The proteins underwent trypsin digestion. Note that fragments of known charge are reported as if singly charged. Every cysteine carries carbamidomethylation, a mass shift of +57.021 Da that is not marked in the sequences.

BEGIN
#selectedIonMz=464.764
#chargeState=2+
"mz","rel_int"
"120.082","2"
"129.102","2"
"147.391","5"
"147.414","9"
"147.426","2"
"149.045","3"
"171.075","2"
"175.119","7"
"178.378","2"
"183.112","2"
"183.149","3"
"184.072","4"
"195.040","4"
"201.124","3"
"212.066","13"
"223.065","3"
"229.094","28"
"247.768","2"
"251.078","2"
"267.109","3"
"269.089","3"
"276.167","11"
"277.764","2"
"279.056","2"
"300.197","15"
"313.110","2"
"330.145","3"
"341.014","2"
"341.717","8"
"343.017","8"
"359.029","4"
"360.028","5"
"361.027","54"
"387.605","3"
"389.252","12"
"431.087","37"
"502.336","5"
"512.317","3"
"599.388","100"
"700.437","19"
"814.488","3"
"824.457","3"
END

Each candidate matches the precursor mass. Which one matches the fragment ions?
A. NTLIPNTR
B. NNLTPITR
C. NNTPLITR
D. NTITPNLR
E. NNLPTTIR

C: NNTPLITR. The matched b and y ions number 3 for A, 6 for B, 10 for C, 2 for D and 5 for E.

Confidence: 0.99
Fragment annotation: y1 at 175.12, b2-NH3 at 212.07, b2 at 229.09, y2 at 276.17, y5++ at 300.20, b3-NH3 at 313.11, b3 at 330.15, y6-H2O++ at 341.72, y3 at 389.25, y4 at 502.34, y5 at 599.39, y6 at 700.44, y7 at 814.49